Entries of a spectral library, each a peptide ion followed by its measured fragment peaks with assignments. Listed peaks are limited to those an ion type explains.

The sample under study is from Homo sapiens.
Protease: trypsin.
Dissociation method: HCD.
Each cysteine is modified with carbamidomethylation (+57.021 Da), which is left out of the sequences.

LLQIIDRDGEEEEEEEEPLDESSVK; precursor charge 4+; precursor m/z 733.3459
```text
* 101.071(43) <Imm-Q>
* 102.056(93) <Imm-E>
* 129.102(19) <y1-18>
* 130.086(18) <y1-17>
* 147.113(16) <y1>
* 199.181(55) <a2>
* 227.175(26) <b2>
* 326.171(22) <internal-PLD>
* 333.213(7) <y3>
* 355.234(45) <b3>
* 370.124(8) <internal-EEE-18>
* 380.194(8) <y7-18^2>
* 388.136(7) <internal-EEE>
* 420.244(22) <y4>
* 437.731(42) <y8^2>
* 455.215(7) <internal-EPLD>
* 468.318(6) <b4>
* 549.288(15) <y5>
* 664.316(48) <y6>
* 777.395(29) <y7>
* 874.451(100) <y8>
* 985.482(8) <y9-18>
```
Assignment confidence: very high

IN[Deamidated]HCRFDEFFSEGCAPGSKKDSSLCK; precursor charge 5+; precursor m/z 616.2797
```text
* 217.081(9) <internal-SE>
* 242.114(5) <internal-PGS>
* 307.143(20) <y2>
* 370.208(6) <internal-PGSK>
* 402.876(24) <y11^3>
* 472.704(7) <b7^2>
* 537.227(30) <b8^2>
* 555.284(21) <y10^2>
* 594.290(10) <y5>
* 594.807(9) <y11-18^2>
* 595.303(10) <y11-17^2>
* 603.811(100) <y11^2>
* 610.762(41) <b9^2>
* 639.331(24) <y12^2>
* 684.293(28) <b10^2>
* 709.316(13) <y6>
* 718.806(25) <b11-18^2>
* 727.810(17) <b11^2>
* 747.856(13) <y14^2>
* 783.317(8) <b12-18^2>
* 792.328(6) <b12^2>
* 812.344(6) <b6-17>
* 820.846(9) <b13^2>
* 837.405(12) <y7>
* 944.403(7) <b7>
* 1073.442(13) <b8>
* 1109.560(7) <y10>
* 1206.613(9) <y11>
* 1220.516(15) <b9>
* 1367.586(9) <b10>
```
Assignment confidence: very high

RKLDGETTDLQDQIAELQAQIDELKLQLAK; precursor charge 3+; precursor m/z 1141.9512
```text
* 242.149(14) <internal-LQ>
* 331.233(15) <y3>
* 459.292(21) <y4>
* 513.315(51) <b4>
* 572.379(26) <y5>
* 629.321(15) <b11^2>
* 685.404(15) <y12^2>
* 686.838(21) <b12^2>
* 699.376(17) <b6>
* 700.472(22) <y6>
* 742.359(8) <b13-17^2>
* 749.435(15) <y13^2>
* 750.864(71) <b13^2>
* 798.402(18) <b14-18^2>
* 805.977(17) <y14^2>
* 807.406(65) <b14^2>
* 813.557(15) <y7>
* 834.418(8) <b15-17^2>
* 842.928(51) <b15^2>
* 907.448(100) <b16^2>
* 942.599(19) <y8>
* 963.987(54) <b17^2>
* 1016.500(29) <b9>
* 1019.505(13) <b18-17^2>
* 1028.017(46) <b18^2>
* 1055.023(13) <b19-17^2>
* 1057.620(55) <y9>
* 1063.533(36) <b19^2>
* 1127.564(24) <b20^2>
* 1129.577(23) <b10>
* 1136.280(28) <precursor-17^3>
* 1170.703(52) <y10>
* 1184.106(7) <b21^2>
* 1184.615(15) <b21^2 M+1>
* 1241.631(15) <b22^2>
* 1257.650(18) <b11>
* 1281.723(8) <y11-17>
* 1298.768(54) <y11>
* 1362.686(15) <b24^2>
* 1369.802(93) <y12>
* 1372.664(47) <b12>
* 1456.276(15) <y26^2>
* 1480.839(22) <y13-17>
* 1497.854(60) <y13>
* 1500.735(8) <b13>
* 1603.854(13) <b28^2>
* 1610.942(38) <y14>
* 1613.806(19) <b14>
* 1639.360(8) <b29^2>
* 1684.847(14) <b15>
* 1739.994(27) <y15>
* 1811.035(46) <y16>
* 1813.907(13) <b16>
* 1926.982(17) <b17>
```
Assignment confidence: very high

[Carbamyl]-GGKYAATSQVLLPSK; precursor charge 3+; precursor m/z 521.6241
```text
* 101.072(10) <Imm-Q>
* 129.103(12) <y1-18>
* 130.087(7) <y1-17>
* 136.076(12) <Imm-Y>
* 147.113(17) <y1>
* 157.097(3) <y3-18^2>
* 185.092(8) <internal-PS>
* 207.115(4) <internal-YA-28>
* 213.161(3) <internal-VL>
* 216.098(13) <internal-SQ>
* 216.136(3) <y2-18>
* 234.146(12) <y2>
* 235.109(2) <internal-YA>
* 269.126(6) <b3-17>
* 286.152(14) <b3>
* 313.188(10) <y3-18>
* 331.199(100) <y3>
* 381.186(3) <b8-18^2>
* 383.746(6) <y7-18^2>
* 428.252(2) <internal-SQVL>
* 444.284(21) <y4>
* 445.215(3) <b9-18^2>
* 503.226(10) <b5-17>
* 557.367(32) <y5>
* 574.257(17) <b6-17>
* 591.289(4) <b6>
* 656.434(25) <y6>
* 674.318(8) <b7-18>
* 692.340(2) <b7>
* 767.474(8) <y7-17>
* 784.492(7) <y7>
* 871.522(5) <y8>
```
Assignment confidence: very high